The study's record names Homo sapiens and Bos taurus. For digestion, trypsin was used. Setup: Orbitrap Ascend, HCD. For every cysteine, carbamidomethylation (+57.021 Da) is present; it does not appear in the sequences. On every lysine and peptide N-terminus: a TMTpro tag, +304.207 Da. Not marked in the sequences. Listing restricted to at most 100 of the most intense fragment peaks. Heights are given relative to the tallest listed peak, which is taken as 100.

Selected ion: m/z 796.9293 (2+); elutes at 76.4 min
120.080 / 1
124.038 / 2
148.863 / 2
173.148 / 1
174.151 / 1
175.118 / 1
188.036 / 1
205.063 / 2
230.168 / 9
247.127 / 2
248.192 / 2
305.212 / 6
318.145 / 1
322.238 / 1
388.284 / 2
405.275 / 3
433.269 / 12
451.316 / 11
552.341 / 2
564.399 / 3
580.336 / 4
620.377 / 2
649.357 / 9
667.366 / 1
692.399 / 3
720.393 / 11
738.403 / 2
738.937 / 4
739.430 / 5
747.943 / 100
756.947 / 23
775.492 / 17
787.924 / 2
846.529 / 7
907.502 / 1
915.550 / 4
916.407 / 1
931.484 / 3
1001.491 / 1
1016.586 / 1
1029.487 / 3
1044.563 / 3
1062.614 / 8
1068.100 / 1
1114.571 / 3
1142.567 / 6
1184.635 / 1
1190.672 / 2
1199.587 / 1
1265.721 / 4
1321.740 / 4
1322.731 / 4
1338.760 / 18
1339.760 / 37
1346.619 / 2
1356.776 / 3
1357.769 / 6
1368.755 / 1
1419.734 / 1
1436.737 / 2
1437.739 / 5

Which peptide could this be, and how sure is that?
QFS[Phospho]APNLK
Probability: 99%

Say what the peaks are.
747.943 prec-H3PO4(2+), 775.492 y4, 433.269 b1, 720.393 b4-H3PO4, 451.316 y1, 649.357 b3-H3PO4, 1062.614 y7-H3PO4, 846.529 y5, 305.212 tag ion, 915.550 y6-H3PO4, 580.336 b2, 564.399 y2, 1044.563 b7-H3PO4, 931.484 b6-H3PO4, 405.275 a1, 787.924 prec-H2O(2+), 552.341 a2, 120.080 Imm-F